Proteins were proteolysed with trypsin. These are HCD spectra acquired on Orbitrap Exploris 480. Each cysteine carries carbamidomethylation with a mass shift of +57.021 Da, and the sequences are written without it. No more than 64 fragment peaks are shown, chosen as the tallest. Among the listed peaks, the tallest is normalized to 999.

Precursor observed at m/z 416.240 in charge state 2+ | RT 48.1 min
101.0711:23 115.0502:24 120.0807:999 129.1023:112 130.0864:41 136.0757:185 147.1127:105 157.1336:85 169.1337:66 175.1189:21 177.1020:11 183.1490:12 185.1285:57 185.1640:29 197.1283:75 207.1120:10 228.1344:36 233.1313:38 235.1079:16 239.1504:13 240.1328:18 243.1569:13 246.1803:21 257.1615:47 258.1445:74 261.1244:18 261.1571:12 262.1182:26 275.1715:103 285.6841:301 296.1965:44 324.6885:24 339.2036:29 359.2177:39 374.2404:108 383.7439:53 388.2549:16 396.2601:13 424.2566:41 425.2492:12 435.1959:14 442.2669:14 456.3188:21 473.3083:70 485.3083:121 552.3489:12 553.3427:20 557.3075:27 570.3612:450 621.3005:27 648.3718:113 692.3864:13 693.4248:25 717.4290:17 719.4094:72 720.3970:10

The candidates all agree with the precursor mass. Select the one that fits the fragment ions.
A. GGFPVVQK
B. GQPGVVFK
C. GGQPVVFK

A (GGFPVVQK). b and y ions matched: 11 for A, 2 for B and 4 for C.

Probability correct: 0.99
Fragment ions: 101.0711 [imm(Q)] | 115.0502 [b2] | 120.0807 [imm(F)] | 129.1023 [y1-H2O] | 130.0864 [y1-NH3] | 147.1127 [y1] | 169.1337 [int PV-CO] | 197.1283 [int PV] | 228.1344 [int VQ] | 257.1615 [y2-H2O] | 258.1445 [y2-NH3] | 262.1182 [b3] | 275.1715 [y2] | 285.6841 [y5²⁺] | 296.1965 [int PVV] | 359.2177 [y6²⁺] | 374.2404 [y3] | 424.2566 [int PVVQ] | 473.3083 [y4] | 557.3075 [b6] | 570.3612 [y5] | 717.4290 [y6]
Further peaks fit a co-eluting peptide: LAYPIQK [z=2] - 185.1285 [b2] | 388.2549 [y3] | 485.3083 [y4] | 648.3718 [y5] | 719.4094 [y6]